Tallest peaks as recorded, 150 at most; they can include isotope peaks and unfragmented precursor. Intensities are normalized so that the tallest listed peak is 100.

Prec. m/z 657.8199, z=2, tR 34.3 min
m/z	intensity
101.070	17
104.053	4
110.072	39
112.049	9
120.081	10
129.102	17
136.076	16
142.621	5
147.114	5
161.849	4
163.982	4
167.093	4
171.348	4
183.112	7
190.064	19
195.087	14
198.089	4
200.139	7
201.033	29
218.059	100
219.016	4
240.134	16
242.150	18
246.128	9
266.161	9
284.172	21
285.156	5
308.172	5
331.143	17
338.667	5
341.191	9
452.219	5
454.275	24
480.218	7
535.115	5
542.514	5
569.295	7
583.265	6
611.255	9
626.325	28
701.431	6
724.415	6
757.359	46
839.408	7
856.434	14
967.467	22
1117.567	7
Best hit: GC[Carbamidomethyl]IQVMGDLGHK (0.99)
Monoisotopic mass: 1313.6220 Da | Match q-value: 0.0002 | Precursor neutral mass: 1313.625 Da
Peak identities:
  101.070 Imm-Q
  104.053 Imm-M
  110.072 Imm-H
  129.102 y1-H2O
  147.114 y1
  167.093 internal GH-CO
  190.064 a2
  195.087 internal GH
  218.059 b2
  242.150 internal IQ
  266.161 y2-H2O
  284.172 y2
  308.172 internal LGH
  331.143 b3
  341.191 y3
  454.275 y4
  569.295 y5
  626.325 y6
  757.359 y7
  839.408 y8-NH3
  856.434 y8
  967.467 y9-NH3

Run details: Experimental condition: organism: Treponema pedis; material: cell pellet. The protein sample was treated with trypsin for digestion. Mass spectrometer used: Q Exactive.